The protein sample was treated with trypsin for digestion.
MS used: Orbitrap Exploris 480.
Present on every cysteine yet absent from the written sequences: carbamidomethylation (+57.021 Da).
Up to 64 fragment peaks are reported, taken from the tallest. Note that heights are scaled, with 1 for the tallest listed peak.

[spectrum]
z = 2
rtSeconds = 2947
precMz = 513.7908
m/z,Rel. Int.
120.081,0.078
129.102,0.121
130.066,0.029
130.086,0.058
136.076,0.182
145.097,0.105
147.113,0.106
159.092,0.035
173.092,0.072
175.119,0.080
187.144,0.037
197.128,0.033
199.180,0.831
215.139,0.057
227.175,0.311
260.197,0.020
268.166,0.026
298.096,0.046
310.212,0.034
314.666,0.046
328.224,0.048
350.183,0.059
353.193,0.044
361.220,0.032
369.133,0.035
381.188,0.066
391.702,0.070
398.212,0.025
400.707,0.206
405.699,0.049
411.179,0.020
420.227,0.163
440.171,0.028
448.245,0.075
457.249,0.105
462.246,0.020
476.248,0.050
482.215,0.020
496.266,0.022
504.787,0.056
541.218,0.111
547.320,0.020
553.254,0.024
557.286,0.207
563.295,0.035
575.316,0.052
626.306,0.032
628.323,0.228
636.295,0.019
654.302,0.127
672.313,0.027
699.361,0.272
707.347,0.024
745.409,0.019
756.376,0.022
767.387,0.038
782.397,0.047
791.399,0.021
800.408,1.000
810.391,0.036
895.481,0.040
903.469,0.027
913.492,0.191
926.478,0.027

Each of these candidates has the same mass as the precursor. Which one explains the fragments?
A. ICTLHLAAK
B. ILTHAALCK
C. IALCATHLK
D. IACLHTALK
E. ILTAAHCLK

Answer: E

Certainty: 99%
Assignments: 129.10 (y1-H2O) | 130.09 (y1-NH3) | 145.10 (internal TA-CO) | 147.11 (y1) | 173.09 (internal TA) | 187.14 (internal LT-CO) | 197.13 (internal LT-H2O) | 199.18 (a2) | 215.14 (internal LT) | 227.18 (b2) | 260.20 (y2) | 298.10 (internal HC) | 310.21 (b3-H2O) | 314.67 (y5^2) | 328.22 (b3) | 350.18 (y6^2) | 369.13 (internal AHC) | 381.19 (internal TAAH) | 391.70 (y7-H2O^2) | 400.71 (y7^2) | 411.18 (internal HCL) | 420.23 (y3) | 440.17 (internal AAHC) | 448.25 (y8-H2O^2) | 457.25 (y8^2) | 482.22 (internal AHCL) | 504.79 (prec-H2O^2) | 557.29 (y4) | 628.32 (y5) | 699.36 (y6) | 767.39 (b7) | 782.40 (y7-H2O) | 800.41 (y7) | 895.48 (y8-H2O) | 913.49 (y8)